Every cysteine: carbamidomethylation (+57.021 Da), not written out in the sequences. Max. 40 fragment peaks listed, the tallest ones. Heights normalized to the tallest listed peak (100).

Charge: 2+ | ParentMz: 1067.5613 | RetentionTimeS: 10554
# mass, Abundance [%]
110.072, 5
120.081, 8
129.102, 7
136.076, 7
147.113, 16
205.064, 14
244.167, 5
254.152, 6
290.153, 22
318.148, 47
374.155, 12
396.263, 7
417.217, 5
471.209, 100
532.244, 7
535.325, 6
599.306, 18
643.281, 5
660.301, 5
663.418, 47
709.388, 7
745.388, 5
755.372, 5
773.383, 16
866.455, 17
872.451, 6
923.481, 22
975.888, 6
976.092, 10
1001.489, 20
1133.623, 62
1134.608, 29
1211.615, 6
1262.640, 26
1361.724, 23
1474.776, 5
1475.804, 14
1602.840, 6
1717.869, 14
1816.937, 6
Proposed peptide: M(ox)GLVDQLVEPLGPGLKPPEE
Reliability: 0.99
Modified residues: oxidation on M1 | Chemical formula: C95H156N22O31S | Monoisotopic mass: 2133.1028 Da | Intensity explained: 73% | Neutral mass: 2133.108 Da
Annotation: y3 = 374.155 | y4 = 471.209 | y5 = 599.306 | y8 = 866.455 | y9 = 923.481 | y11 = 1133.623 | y12 = 1262.640 | y13 = 1361.724 | y16 = 1717.869 | y17 = 1816.937 | b2 = 205.064 | b3 = 318.148 | b4 = 417.217 | b5 = 532.244 | b6 = 660.301 | b7 = 773.383 | b8 = 872.451 | b9 = 1001.489 | b11 = 1211.615 | b6-NH3 = 643.281 | b7-CH4SO = 709.388 | b7-H2O = 755.372 | a3 = 290.153 | a7 = 745.388 | int. PLGPGL = 535.325

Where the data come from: Sample origin: Homo sapiens. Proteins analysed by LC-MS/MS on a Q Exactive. Experimental condition: method: Q Exactive, LC-MS/MS. Peptide fragmentation: HCD.